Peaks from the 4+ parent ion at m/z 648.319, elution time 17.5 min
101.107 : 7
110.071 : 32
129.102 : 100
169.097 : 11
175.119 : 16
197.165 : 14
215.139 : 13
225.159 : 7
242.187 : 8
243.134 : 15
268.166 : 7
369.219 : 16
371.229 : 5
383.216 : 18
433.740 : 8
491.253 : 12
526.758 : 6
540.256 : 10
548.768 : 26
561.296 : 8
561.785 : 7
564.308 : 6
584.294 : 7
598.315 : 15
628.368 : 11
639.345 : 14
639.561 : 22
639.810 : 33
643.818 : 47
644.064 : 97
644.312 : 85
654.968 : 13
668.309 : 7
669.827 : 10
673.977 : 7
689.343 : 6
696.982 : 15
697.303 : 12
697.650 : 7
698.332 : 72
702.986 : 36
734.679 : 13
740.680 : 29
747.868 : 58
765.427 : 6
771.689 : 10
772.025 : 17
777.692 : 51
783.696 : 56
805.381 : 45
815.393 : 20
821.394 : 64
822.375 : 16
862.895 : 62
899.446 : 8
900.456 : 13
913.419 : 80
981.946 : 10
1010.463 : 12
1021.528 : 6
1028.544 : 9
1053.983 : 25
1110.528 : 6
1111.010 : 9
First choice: KLEISGHTDDVGSERYNQGLSER
Match confidence: secure, 99%
Modified residues: none | Elemental formula: C107H172N34O41 | Intensity explained: 68% | Bonds covered: 15 of 22 | Protein's organism: Akkermansia muciniphila | Measured neutral mass: 2589.247 Da | Residues whose order the peaks leave open: S13-E14, R15-Q18, G19-E22
Interpreted peaks:
  175.119 y1+
  561.296 y5+
  561.785 y9++
  669.827 y11++
  698.332 y12++
  747.868 y13++
  805.381 y14++
  862.895 y15++
  913.419 y16++
  981.946 y17++
  654.968 y17+++
  1010.463 y18++
  673.977 y18+++
  1053.983 y19++
  702.986 y19+++
  740.680 y20+++
  783.696 y21+++
  821.394 y22+++
  242.187 b2+
  371.229 b3+
  628.368 b6+
  765.427 b7+
  383.216 b7++
  433.740 b8++
  491.253 b9++
  548.768 b10++
  225.159 b2-NH3+
  540.256 b10-NH3++
  101.107 a1+
  643.818 p-H2O++++
  644.064 p-NH3++++
  215.139 int. LE-CO
  243.134 int. LE
  110.071 imm(H)
  644.312 p-NH3++++ M+1

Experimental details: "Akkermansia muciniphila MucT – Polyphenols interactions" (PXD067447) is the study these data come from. Sample from Akkermansia muciniphila ATCC BAA-835. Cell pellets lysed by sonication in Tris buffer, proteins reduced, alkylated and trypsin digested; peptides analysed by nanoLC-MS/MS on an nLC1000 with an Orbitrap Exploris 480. Sample conditions: strain: MucT (ATCC BAA-835); material: cells; medium: basal medium; treatment: vehicle control; time: 21 h. The protease here was trypsin. The measurements used Orbitrap Exploris 480 as the mass spectrometer and HCD for fragmentation.